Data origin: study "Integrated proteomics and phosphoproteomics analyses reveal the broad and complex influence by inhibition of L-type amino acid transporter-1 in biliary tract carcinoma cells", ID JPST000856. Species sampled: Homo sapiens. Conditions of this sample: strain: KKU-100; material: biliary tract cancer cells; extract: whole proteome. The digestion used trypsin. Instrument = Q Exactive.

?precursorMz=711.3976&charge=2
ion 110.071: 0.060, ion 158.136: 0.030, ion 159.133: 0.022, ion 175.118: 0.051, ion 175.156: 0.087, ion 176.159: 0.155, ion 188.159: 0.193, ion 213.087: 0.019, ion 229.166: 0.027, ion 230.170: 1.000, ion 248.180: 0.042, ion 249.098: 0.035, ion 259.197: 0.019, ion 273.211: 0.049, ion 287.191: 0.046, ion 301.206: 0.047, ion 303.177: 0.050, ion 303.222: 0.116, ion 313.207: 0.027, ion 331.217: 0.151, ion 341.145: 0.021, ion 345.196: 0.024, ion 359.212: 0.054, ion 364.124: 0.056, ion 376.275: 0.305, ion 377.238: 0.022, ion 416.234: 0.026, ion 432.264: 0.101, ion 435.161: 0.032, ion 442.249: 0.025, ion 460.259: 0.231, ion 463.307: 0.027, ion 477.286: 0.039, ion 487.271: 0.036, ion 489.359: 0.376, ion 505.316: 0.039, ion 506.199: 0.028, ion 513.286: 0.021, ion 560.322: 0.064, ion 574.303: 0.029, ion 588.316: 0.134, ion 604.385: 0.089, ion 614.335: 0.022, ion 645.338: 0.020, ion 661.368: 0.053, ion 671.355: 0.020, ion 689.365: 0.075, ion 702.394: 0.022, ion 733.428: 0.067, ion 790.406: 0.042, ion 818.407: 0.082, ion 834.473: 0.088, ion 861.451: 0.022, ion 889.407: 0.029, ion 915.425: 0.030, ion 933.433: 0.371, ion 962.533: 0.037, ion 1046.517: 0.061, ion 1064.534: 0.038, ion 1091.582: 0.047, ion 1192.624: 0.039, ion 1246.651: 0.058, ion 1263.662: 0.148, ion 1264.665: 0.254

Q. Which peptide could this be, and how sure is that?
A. [+229.1629]-TEQTEDLK[+229.1629]
Posterior probability: 0.99
Could also be: none

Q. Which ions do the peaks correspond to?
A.
230.170 → tag ion
303.222 → a1
331.217 → b1
376.275 → y1
432.264 → a2
442.249 → b2-H2O
460.259 → b2
489.359 → y2
560.322 → a3
588.316 → b3
604.385 → y3
661.368 → a4
671.355 → b4-H2O
689.365 → b4
702.394 → p-H2O^2
733.428 → y4
790.406 → a5
818.407 → b5
834.473 → y5
915.425 → b6-H2O
933.433 → b6
962.533 → y6
1046.517 → b7
1091.582 → y7

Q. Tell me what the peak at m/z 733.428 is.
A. The ion at m/z 733.428 is y4, corresponding to the last 4 residues (EDLK), charge 1+.

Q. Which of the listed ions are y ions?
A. y1, y2, y3, y4, y5, y6 and y7.